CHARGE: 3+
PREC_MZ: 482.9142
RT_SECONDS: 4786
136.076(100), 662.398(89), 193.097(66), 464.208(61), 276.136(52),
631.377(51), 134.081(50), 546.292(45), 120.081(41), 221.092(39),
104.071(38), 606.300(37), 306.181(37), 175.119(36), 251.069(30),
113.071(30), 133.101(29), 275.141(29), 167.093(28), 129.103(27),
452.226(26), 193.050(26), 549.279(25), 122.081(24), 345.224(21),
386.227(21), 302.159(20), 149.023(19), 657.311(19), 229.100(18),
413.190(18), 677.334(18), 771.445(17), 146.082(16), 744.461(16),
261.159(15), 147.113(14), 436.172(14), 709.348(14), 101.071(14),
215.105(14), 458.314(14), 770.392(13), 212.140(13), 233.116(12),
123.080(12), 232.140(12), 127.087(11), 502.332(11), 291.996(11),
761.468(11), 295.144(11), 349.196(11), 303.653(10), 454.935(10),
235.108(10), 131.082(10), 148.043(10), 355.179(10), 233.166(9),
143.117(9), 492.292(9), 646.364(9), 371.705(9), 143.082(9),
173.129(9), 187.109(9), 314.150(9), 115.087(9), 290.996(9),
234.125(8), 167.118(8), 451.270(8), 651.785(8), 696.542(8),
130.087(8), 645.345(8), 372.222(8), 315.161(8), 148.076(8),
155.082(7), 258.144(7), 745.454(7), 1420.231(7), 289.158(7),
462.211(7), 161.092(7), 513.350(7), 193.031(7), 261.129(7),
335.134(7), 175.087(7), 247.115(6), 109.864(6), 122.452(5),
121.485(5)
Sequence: AFH(cam)PFIAGPYNR
Match probability: 35%
Could also be: (cam)-AFHPFIAGPYNR - 35%
Too few site-determining ions to place the modification firmly.
Precursor neutral mass: 1445.721 Da
Ion assignments (top candidate): 120.081 (imm. F), 136.076 (imm. Y), 175.119 (y1), 275.141 (y4²⁺), 289.158 (y2), 295.144 (y5-NH3²⁺), 303.653 (y5²⁺), 413.190 (b3), 452.226 (y3), 549.279 (y4), 606.300 (y5), 657.311 (b5), 677.334 (y6), 770.392 (b6)

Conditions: The specimen is from Homo sapiens. Enzyme used for proteolysis: trypsin. The measurements used Q Exactive HF as the mass spectrometer and HCD for fragmentation.